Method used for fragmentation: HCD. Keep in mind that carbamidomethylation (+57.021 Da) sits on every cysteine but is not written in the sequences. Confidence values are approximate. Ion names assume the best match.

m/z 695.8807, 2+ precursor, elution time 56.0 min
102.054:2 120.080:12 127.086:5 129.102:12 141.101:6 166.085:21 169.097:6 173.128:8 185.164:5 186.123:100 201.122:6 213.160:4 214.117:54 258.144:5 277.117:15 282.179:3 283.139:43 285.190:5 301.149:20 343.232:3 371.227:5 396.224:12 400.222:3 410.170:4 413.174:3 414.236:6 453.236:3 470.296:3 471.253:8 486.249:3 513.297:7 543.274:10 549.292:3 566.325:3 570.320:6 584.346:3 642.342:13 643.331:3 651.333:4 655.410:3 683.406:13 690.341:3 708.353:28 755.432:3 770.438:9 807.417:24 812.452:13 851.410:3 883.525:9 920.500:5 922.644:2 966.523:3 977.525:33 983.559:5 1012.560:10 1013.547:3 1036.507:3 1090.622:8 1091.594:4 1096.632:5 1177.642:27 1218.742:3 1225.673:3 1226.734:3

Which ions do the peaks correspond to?
mz,ion
166.085,y1 +F
651.333,y5
708.353,y6 +G
807.417,y7 +V
920.500,y8 +I
977.525,y9 +G
1090.622,y10 +I
1177.642,y11 +S
214.117,b2 +NV
301.149,b3 +S
414.236,b4 +I
471.253,b5 +G
683.406,b7 +IV
983.559,b10 +GKD
1096.632,b11 +L
1225.673,b12 +E
277.117,y2-H2O
690.341,y6-H2O
283.139,b3-H2O
396.224,b4-H2O
566.325,b6-H2O
966.523,b10-NH3
186.123,a2
655.410,a7
173.128,SI-CO internal
185.164,IV-CO internal
201.122,SI internal
213.160,IV internal
258.144,SIG internal
285.190,VGK internal
371.227,SIGI internal
102.054,imm. E
120.080,imm. F

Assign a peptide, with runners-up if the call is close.
NVSIGIVGKDLEF (prob. 99%)

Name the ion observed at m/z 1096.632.
The peak at m/z 1096.632 belongs to b11, i.e. the first 11 residues (NVSIGIVGKDL), charge 1+.

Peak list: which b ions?
b2, b3, b4, b5, b7, b10, b11 and b12.

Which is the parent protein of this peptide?
Proteasome subunit alpha type-1 (PSMA1, P25786), residues 209 to 221.